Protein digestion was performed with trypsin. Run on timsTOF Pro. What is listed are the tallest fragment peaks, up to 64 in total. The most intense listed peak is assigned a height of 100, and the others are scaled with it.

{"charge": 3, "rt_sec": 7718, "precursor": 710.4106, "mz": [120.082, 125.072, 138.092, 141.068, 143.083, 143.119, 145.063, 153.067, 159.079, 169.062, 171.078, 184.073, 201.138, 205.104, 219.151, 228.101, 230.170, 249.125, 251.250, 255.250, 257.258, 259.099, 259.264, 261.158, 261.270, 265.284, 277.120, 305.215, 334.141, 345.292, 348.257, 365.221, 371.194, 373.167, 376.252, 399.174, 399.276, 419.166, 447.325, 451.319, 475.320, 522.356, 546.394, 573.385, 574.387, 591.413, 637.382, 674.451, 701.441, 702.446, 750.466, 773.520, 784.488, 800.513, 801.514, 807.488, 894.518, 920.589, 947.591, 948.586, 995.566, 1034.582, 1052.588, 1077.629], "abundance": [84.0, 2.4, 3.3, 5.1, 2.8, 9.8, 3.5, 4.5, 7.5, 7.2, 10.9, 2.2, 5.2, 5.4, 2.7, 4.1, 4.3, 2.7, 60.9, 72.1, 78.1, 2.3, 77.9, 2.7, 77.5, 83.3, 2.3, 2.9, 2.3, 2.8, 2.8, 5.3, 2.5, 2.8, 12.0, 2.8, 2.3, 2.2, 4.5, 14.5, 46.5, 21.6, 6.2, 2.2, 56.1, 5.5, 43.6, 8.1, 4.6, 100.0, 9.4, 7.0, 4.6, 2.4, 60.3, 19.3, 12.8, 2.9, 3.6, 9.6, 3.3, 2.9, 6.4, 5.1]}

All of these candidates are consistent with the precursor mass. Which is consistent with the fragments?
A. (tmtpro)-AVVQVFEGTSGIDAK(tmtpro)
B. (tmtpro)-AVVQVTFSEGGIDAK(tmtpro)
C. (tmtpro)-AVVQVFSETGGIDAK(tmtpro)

(tmtpro)-AVVQVFEGTSGIDAK(tmtpro), labeled A.

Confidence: high, 99%
Peak assignments:
451.32  y1
522.36  y2
637.38  y3
750.47  y4
807.49  y5
894.52  y6
995.57  y7
1052.59  y8
376.25  b1
475.32  b2
574.39  b3
702.45  b4
801.51  b5
948.59  b6
1077.63  b7
1034.58  y8-H2O
784.49  b5-NH3
348.26  a1
447.33  a2
546.39  a3
674.45  a4
773.52  a5
920.59  a6
249.13  internal FE-CO
277.12  internal FE
334.14  internal FEG
120.08  imm. F
305.22  cleaved tag